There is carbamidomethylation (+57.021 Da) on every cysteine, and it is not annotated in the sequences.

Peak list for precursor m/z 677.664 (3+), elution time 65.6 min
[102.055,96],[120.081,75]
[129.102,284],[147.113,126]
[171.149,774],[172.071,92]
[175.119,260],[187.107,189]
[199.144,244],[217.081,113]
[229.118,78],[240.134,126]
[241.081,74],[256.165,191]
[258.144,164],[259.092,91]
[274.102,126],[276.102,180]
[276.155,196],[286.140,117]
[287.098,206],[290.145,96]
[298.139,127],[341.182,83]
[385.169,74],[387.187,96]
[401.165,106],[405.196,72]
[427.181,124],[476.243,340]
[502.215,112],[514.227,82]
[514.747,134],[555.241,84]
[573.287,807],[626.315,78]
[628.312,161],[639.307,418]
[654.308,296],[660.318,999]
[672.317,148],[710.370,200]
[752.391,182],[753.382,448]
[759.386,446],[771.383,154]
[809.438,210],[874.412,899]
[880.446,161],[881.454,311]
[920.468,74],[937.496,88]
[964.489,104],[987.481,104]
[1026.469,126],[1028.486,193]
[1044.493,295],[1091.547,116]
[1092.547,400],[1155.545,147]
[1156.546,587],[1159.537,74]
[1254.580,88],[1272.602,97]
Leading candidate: EEEKGVVTN(+0.98)GLDVSPAEEK
Confidence: leaning, 75%
Observed mass: 2029.970 Da
Peak identities: y1 at 147.113, y2 at 276.155, y3 at 405.196, y5 at 573.287, y6 at 660.318, y7 at 759.386, y8 at 874.412, y11 at 1159.537, b2 at 259.092, b6 at 672.317, b7 at 771.383, b10 at 1044.493, b12 at 1272.602, y1-H2O at 129.102, y2-H2O at 258.144, y3-H2O at 387.187, b2-H2O at 241.081, b5-H2O at 555.241, b6-H2O at 654.308, b7-H2O at 753.382, b10-H2O at 1026.469, b10-NH3²⁺ at 514.227, b12-H2O at 1254.580, a1 at 102.055, VV-CO internal at 171.149, VS internal at 187.107, VV internal at 199.144, TN(+0.98) internal at 217.081, LD internal at 229.118, GVV internal at 256.165, TN(+0.98)G internal at 274.102, N(+0.98)GL internal at 286.140, PAE internal at 298.139, SPAE internal at 385.169, N(+0.98)GLD internal at 401.165, PAEE internal at 427.181

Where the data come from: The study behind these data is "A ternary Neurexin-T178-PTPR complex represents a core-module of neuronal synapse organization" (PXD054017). Species in the dataset: Mus musculus and Rattus norvegicus. The sample: material: brain membrane fraction; treatment: none (input membranes); method: Q Exactive HF-X, HCD top25. Digestion: trypsin. MS2 fragmentation method: HCD.